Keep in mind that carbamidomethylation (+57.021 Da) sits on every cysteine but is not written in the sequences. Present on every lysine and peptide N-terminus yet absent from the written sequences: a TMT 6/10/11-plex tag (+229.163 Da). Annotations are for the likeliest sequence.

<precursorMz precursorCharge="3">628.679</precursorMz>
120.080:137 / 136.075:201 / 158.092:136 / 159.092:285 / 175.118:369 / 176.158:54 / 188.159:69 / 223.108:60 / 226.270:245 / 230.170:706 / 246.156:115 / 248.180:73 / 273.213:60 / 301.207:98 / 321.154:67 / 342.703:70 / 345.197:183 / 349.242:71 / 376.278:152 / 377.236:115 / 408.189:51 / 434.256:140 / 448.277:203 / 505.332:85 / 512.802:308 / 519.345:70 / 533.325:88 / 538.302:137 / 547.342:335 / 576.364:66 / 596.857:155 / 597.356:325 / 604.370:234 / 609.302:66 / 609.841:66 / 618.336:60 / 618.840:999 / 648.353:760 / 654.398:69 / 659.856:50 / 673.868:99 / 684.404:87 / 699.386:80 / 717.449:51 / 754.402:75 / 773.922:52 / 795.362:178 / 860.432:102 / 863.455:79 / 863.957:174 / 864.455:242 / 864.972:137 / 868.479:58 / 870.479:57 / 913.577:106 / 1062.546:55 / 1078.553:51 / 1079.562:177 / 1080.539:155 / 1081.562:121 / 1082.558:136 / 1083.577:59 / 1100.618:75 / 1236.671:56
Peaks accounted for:
y1	175.118
y4	538.302
y6^2	512.802
y8	1236.671
y8^2	618.840
y11^2	754.402
b1	377.236
b2	434.256
b3	533.325
b4	648.353
b6	860.432
b8^2	673.868
b10^2	773.922
y1-NH3	158.092
y2-NH3	321.154
y3-NH3	408.189
y8-H2O^2	609.841
a1	349.242
a3	505.332
internal-PDKE	699.386
imm. F	120.080
imm. Y	136.075
cleaved tag	230.170
Possible peptides:
* FGVDPDKELSYR | firm, 99%
Modifications: only the fixed ones
Molecular formula: C80[13C]8H136N18[15N]2O25
Theoretical neutral mass: 1883.0195 Da
Share of listed intensity explained: 49%
Cleavages seen: 8 of 11
Order not fixed by the main ion series: P5-D6, K7-E8, L9-S10

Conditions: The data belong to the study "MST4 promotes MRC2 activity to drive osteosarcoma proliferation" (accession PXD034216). The sample analysed here came from Homo sapiens. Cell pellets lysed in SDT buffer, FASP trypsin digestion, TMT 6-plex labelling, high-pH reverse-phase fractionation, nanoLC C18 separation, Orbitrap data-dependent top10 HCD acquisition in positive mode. Sample conditions: strain: SaOS-2; material: osteosarcoma cells; tmt mix: MST4 overexpression and empty vector control, three replicates each. The digesting enzyme was trypsin. Spectra were recorded on Orbitrap Fusion using HCD fragmentation.